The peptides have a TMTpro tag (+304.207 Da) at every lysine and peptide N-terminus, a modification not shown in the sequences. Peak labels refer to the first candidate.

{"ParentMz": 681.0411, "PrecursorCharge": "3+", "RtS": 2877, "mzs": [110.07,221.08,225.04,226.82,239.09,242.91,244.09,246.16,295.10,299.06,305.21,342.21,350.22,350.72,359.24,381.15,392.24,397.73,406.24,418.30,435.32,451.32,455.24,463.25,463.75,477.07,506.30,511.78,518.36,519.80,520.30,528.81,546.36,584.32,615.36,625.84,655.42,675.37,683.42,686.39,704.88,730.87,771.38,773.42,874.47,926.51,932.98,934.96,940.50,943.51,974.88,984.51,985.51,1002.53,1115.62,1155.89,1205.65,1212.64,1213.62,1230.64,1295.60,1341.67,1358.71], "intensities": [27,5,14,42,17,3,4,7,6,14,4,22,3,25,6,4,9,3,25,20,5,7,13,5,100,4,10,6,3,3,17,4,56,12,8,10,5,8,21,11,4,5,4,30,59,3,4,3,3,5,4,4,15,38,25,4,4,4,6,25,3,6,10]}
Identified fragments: {"246.16": "y2", "359.24": "y3", "615.36": "y5", "686.39": "y6", "773.42": "y7", "874.47": "y8", "1002.53": "y9", "1115.62": "y10", "1230.64": "y11", "1358.71": "y12", "418.30": "b1", "546.36": "b2", "683.42": "b3", "342.21": "b3++", "406.24": "b4++", "926.51": "b5", "463.75": "b5++", "520.30": "b6++", "584.32": "b7++", "984.51": "y9-H2O", "985.51": "y9-NH3", "1212.64": "y11-H2O", "1213.62": "y11-NH3", "1341.67": "y12-NH3", "397.73": "b4-NH3++", "455.24": "b5-NH3++", "511.78": "b6-NH3++", "625.84": "b8-H2O++", "704.88": "b10-H2O++", "518.36": "a2", "655.42": "a3", "675.37": "precursor-NH3+++", "244.09": "QD internal", "381.15": "HQD internal", "110.07": "imm H", "305.21": "whole tag"}
Match: LQHQDLQTSAQQIAR, probability 0.99
Precursor error: -1.1 ppm | Explained intensity: 74% | Bond coverage: 12 of 14 | Precursor neutral mass: 2040.101 Da | Residues whose order the peaks leave open: A14-R15

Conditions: The enzyme used for digestion was trypsin. Instrument: Orbitrap Fusion Lumos.